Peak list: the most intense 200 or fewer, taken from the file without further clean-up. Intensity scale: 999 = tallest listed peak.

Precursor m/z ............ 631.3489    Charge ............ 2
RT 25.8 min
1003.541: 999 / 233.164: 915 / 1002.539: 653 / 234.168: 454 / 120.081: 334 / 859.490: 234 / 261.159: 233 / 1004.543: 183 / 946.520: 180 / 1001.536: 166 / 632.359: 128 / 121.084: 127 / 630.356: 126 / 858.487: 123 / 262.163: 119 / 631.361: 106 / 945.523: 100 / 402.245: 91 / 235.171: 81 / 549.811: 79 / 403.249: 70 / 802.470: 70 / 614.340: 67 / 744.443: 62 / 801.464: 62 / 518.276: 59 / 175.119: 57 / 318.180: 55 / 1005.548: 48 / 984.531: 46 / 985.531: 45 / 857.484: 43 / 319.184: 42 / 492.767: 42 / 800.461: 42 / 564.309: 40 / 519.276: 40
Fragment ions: {"120.081": "F immonium", "175.119": "y1", "233.164": "a2", "261.159": "b2", "318.180": "b3", "402.245": "y3", "800.461": "y7", "857.484": "y8", "1001.536": "y10"}
Candidates, best first:
1) FIGSGGILDVQR (very high, 99%)
PTMs: none; Molecular formula: C56H92N16O17; Theoretical neutral mass: 1260.6826 Da; Intensity explained: 31%; Backbone bonds with an ion: 6 of 11; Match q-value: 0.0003; From protein: Protein-methionine-sulfoxide reductase catalytic subunit MsrP (msrP, Q8XB74); Measured neutral mass: 1260.683 Da; Residues the ladder does not order: F1-I2, G6-D9, V10-Q11

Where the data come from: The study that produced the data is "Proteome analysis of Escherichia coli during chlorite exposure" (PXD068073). Sampled organism(s): Escherichia coli. The enzyme used for digestion was trypsin. The data come from Orbitrap Astral.